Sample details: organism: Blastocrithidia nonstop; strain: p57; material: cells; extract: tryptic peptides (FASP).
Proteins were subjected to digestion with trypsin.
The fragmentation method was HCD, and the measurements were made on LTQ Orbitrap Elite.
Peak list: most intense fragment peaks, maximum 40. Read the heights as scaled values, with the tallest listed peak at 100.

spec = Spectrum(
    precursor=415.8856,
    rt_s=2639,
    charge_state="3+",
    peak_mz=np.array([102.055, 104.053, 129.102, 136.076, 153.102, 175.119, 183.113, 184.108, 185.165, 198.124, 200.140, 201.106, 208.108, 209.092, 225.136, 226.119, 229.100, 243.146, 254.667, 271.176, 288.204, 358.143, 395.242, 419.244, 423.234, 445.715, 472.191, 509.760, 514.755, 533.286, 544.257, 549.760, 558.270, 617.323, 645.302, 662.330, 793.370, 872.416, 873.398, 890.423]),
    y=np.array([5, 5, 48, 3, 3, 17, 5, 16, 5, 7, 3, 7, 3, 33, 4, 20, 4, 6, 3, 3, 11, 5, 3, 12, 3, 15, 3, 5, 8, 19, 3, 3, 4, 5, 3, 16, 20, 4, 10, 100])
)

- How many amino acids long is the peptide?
  10 amino acid residues.

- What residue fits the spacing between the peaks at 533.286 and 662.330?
  Measured gap 129.044 versus residue mass 129.043: a match to glutamate (E).

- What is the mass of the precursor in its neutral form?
  1244.635 Da, calculated as (m/z − 1.00728) × 3.

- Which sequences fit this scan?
  1) LNKPMENMLR [near certain]

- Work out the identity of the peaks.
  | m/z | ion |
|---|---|
| 102.055 | Imm-E |
| 104.053 | Imm-M |
| 175.119 | y1 |
| 200.140 | a2 |
| 201.106 | int PM-CO |
| 229.100 | int PM |
| 243.146 | int NK |
| 271.176 | y2-NH3 |
| 288.204 | y2 |
| 358.143 | int PME |
| 419.244 | y3 |
| 445.715 | y7(2+) |
| 509.760 | y8(2+) |
| 533.286 | y4 |
| 558.270 | y9-NH3(2+) |
| 645.302 | y5-NH3 |
| 662.330 | y5 |
| 793.370 | y6 |
| 872.416 | y7-H2O |
| 873.398 | y7-NH3 |
| 890.423 | y7 |

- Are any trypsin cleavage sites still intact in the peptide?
  It has none.

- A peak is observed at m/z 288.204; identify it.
  Assignment for m/z 288.204: y2, i.e. the last 2 residues (LR), charge 1+.

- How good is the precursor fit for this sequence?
  The theoretical value, m/z 415.8863, yields a relative error of -1.6 ppm.

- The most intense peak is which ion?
  The signal at m/z 890.423 is annotated y7: the last 7 residues (PMENMLR), charge 1+.